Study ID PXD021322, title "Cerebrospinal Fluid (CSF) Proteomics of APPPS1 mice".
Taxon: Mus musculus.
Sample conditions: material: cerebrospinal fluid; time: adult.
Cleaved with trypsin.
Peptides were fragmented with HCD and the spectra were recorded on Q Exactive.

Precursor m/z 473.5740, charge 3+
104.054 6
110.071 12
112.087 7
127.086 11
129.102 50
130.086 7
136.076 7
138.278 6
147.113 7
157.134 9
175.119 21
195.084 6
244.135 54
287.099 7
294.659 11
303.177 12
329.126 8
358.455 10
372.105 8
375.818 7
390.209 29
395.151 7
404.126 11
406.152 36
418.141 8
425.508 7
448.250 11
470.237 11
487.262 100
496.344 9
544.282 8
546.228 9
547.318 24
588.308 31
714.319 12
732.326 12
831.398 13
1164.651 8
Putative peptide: KMGNDVSVTPGSAR, 90%
Elemental formula: C57H99N19O21S; Share of listed intensity explained: 54%; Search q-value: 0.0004; Neutral mass: 1417.700 Da
Interpreted peaks: 104.05 imm. M, 112.09 imm. R-NH3, 175.12 y(1), 244.14 y(5)^2+, 287.10 GND internal, 294.66 y(6)^2+, 390.21 y(4), 418.14 MGND internal, 470.24 y(5)-NH3, 487.26 y(5), 546.23 b(5), 588.31 y(6), 714.32 b(7)-H2O, 732.33 b(7), 831.40 b(8)